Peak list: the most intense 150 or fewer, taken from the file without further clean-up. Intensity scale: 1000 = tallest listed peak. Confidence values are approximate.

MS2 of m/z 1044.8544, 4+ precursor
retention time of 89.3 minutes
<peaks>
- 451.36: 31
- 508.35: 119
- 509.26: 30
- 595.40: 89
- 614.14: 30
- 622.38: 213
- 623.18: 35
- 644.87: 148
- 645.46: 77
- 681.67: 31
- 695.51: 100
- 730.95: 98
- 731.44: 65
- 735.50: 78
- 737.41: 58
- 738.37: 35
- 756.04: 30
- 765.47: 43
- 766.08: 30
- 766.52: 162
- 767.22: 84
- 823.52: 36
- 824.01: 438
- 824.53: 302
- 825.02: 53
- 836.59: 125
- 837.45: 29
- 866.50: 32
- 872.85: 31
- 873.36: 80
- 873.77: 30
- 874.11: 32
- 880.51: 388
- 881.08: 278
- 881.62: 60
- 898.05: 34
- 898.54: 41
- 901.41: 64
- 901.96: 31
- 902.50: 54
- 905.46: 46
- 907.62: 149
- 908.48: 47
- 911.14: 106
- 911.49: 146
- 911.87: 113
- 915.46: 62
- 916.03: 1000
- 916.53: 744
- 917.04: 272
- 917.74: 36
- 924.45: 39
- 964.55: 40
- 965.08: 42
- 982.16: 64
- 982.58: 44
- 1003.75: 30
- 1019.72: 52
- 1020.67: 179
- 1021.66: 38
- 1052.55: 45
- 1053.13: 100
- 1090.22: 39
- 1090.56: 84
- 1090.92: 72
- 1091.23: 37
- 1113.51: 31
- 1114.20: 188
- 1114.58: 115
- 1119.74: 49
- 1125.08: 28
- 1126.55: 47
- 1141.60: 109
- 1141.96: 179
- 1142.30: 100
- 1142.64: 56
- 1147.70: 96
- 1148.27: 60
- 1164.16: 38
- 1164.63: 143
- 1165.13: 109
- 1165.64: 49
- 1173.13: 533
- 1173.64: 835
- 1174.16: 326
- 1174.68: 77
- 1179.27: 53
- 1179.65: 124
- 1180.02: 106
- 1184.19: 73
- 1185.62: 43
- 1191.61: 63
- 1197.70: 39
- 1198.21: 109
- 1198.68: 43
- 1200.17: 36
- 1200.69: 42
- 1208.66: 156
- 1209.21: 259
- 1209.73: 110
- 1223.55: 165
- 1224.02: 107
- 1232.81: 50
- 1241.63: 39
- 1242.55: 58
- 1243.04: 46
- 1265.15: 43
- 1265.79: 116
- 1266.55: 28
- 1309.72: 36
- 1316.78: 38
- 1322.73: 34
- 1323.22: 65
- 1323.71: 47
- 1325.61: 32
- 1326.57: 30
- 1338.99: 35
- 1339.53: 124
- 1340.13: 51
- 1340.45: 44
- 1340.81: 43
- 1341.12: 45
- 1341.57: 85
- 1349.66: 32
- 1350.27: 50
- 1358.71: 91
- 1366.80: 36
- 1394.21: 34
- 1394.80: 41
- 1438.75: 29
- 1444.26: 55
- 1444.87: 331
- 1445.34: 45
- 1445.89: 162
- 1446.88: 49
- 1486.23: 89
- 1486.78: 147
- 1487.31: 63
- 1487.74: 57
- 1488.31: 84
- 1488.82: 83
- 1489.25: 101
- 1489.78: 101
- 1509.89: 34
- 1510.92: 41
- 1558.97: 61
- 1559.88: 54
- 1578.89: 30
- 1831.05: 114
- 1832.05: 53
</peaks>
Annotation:
451.36: y1
508.35: y2
509.26: y2 M+1
595.40: b6++
622.38: y3
623.18: y3 M+1
644.87: b7++
695.51: b8++
730.95: b9++
735.50: y4
737.41: b1
738.37: b1 M+1
766.52: b10++
824.01: b11++
836.59: y5
837.45: y5 M+1
880.51: b12++
907.62: y6
908.48: y6 M+1
911.49: b22+++
916.03: b13++
1019.72: b4
1020.67: y7
1021.66: y7 M+1
1090.56: b27+++
1114.20: b28+++
1119.74: y8
1173.64: y20++
1208.66: y21++
1223.55: b31+++
1232.81: y9
1358.71: y24++
1444.87: y11
1558.97: y12
1559.88: y12 M+1
1831.05: b13
1832.05: b13 M+1
Peptide: [TMTpro]-K[TMTpro]QGPGLVTAADIAPPAGVEVHNPDLVLATLNGK[TMTpro] selected as M+1
Probability correct: 0.45
Next best: [TMTpro]-K[TMTpro]QGPGLVTAADIAPPAGVEVHN[Deamidated]PDLVLATLNGK[TMTpro] (confidence 0.35); something else (confidence 0.20)
The 1 Da shift has two readings: isotope or deamidation.
Precursor neutral mass: 4175.388 Da (M+1 peak)

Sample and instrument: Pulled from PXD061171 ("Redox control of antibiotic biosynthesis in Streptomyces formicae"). The sample was sourced from Streptomyces formicae. Recorded for this sample: material: whole-cell biomass; medium: SFM agar; time: 5 days growth. Proteolytic enzyme: trypsin. MS2 spectra: CID, acquired on Orbitrap Eclipse. Fragment tolerance: 0.5 m/z.